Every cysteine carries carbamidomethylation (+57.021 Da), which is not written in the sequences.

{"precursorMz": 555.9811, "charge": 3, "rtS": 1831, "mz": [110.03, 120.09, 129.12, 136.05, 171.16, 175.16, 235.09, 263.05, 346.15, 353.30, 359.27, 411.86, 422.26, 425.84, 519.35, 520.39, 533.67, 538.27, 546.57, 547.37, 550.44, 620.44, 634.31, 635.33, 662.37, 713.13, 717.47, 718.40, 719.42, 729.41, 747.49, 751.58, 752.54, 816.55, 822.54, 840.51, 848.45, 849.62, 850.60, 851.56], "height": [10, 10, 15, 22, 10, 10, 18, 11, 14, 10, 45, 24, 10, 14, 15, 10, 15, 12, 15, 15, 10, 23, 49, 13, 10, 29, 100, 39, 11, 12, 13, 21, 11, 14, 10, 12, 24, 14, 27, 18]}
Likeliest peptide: HKVTVEGVVPTSASVR
Posterior probability: 90%
Calculated mass: 1664.9210 Da; Source protein: CRAL/TRIO domain-containing protein (TGME49_297180, S8FEB8); Species: Toxoplasma gondii; Neutral mass: 1664.921 Da; Residues the ladder does not order: H1-G7, S12-V15
Annotation:
175.16: y1
519.35: y5
620.44: y6
717.47: y7
359.27: y7++
816.55: y8
751.58: b7
850.60: b8
425.84: b8++
547.37: b5-H2O
718.40: y7 M+1
752.54: b7 M+1
851.56: b8 M+1

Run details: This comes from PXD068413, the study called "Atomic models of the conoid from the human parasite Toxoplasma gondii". The biological material was derived from Toxoplasma gondii. Protein digestion was performed with trypsin. The measurements were made on Orbitrap Eclipse. Fragment tolerance: 0.5 m/z.